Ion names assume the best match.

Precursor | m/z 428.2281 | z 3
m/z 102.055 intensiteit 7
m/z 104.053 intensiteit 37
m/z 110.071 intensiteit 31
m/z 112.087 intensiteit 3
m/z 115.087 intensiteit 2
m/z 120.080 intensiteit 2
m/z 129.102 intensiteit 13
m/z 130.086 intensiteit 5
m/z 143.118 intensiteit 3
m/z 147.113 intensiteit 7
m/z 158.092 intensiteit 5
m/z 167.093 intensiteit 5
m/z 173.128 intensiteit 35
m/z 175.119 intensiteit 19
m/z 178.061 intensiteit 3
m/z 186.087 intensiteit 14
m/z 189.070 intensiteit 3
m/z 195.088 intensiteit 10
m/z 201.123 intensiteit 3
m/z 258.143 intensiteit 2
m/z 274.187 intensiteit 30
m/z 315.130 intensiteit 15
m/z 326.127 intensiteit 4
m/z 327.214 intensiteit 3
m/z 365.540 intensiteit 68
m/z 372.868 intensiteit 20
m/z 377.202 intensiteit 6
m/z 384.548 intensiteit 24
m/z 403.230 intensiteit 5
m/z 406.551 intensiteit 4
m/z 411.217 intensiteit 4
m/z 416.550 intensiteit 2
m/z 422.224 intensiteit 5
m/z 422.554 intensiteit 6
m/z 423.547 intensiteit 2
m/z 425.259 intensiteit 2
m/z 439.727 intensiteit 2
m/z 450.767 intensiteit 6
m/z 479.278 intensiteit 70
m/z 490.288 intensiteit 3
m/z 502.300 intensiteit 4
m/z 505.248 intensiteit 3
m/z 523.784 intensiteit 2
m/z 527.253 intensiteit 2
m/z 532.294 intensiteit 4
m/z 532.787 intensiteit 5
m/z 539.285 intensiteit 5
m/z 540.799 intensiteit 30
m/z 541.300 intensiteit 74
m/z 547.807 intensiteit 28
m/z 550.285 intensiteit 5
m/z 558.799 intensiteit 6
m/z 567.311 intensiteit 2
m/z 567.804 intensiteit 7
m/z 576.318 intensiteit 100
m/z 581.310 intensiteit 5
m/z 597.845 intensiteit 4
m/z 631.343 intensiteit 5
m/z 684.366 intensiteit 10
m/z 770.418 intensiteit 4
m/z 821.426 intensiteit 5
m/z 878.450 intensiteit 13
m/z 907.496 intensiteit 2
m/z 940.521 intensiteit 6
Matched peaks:
y(1): 175.119
y(2): 274.187
y(3): 403.230
y(4): 502.300
y(5): 631.343
y(7)++: 450.767
y(8)++: 479.278
y(9)++: 547.807
y(9)+++: 365.540
y(10)++: 576.318
y(10)+++: 384.548
b(2): 189.070
b(3): 326.127
b(9)++: 505.248
y(1)-NH3: 158.092
y(6)-NH3: 770.418
y(8)-NH3: 940.521
y(10)-H2O++: 567.311
y(10)-NH3++: 567.804
precursor-H2O+++: 422.224
precursor-NH3+++: 422.554
int GH-CO: 167.093
int GH: 195.088
int GLR: 327.214
immonium E: 102.055
immonium M: 104.053
immonium H: 110.071
immonium R-NH3: 112.087
Leading candidate: MGHGLREVEVR [0.99]
Molecular formula: C53H91N19O16S | Calculated mass: 1281.6612 Da | Precursor mass error: +1.0 ppm | From protein: Small ribosomal subunit protein uS11 (rpsK, B2UNG4) | Organism: Akkermansia muciniphila | Precursor neutral mass: 1281.662 Da | Peptide ends: one end was not made by the enzyme | Stretches of unproven order: L5-R6

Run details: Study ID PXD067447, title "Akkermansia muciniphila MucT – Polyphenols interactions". The sample was prepared from Akkermansia muciniphila ATCC BAA-835. Sample details: strain: MucT (ATCC BAA-835); material: cells; medium: basal medium; treatment: vehicle control; time: 21 h. Protease for the digest: trypsin. Recorded with HCD fragmentation (instrument: Orbitrap Exploris 480).